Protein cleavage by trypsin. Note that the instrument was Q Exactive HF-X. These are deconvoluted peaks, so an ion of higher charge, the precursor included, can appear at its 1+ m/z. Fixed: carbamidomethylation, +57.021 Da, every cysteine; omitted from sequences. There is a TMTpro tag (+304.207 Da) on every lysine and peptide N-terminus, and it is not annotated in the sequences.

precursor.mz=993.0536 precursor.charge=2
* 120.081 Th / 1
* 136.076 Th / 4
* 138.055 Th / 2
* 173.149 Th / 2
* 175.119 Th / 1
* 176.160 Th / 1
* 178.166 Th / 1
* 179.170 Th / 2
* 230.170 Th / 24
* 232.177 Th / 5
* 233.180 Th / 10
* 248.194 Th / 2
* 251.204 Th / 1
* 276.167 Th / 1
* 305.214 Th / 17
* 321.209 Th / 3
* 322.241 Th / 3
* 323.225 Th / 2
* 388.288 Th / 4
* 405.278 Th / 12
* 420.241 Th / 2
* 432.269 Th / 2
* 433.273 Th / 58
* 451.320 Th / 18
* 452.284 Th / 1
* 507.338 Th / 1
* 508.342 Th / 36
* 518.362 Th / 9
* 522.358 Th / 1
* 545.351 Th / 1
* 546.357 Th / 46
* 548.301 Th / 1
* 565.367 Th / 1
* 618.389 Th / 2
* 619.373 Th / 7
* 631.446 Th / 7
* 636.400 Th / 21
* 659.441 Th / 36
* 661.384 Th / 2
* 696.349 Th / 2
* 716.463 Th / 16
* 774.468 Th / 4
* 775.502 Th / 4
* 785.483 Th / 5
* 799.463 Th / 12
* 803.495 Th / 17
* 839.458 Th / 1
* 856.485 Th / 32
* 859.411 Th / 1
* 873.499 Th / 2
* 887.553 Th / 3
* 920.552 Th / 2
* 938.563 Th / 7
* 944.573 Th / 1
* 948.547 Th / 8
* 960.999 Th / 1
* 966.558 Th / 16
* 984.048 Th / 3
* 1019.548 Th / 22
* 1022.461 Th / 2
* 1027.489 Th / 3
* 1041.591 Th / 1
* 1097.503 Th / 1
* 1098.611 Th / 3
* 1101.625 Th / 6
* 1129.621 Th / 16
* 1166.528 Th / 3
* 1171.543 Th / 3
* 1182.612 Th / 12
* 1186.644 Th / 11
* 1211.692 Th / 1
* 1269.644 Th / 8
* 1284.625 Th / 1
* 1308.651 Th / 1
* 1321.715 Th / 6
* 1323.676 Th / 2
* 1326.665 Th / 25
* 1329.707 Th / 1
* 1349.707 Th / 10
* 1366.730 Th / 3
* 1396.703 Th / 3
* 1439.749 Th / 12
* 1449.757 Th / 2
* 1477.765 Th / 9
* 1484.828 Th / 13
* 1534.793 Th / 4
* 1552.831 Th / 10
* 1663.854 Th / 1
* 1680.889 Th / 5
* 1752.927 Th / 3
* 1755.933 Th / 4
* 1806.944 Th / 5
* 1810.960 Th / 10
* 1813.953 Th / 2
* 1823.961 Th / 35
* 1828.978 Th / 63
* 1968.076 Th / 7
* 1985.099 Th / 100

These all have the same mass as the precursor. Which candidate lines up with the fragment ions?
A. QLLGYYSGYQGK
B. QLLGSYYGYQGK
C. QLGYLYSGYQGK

Which one? B, QLLGSYYGYQGK.

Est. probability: 99%
Fragment annotation: 451.320 is y1, 508.342 is y2, 636.400 is y3, 799.463 is y4, 856.485 is y5, 1019.548 is y6, 1182.612 is y7, 1269.644 is y8, 1326.665 is y9, 1439.749 is y10, 1552.831 is y11, 433.273 is b1, 546.357 is b2, 659.441 is b3, 716.463 is b4, 803.495 is b5, 966.558 is b6, 1129.621 is b7, 1186.644 is b8, 1349.707 is b9, 1477.765 is b10, 1534.793 is b11, 618.389 is y3-H2O, 619.373 is y3-NH3, 839.458 is y5-NH3, 1308.651 is y9-H2O, 785.483 is b5-H2O, 948.547 is b6-H2O, 405.278 is a1, 518.362 is a2, 631.446 is a3, 775.502 is a5, 938.563 is a6, 1101.625 is a7, 1321.715 is a9, 984.048 is precursor-H2O++, 1985.099 is precursor, 136.076 is immonium Y, 305.214 is tag ion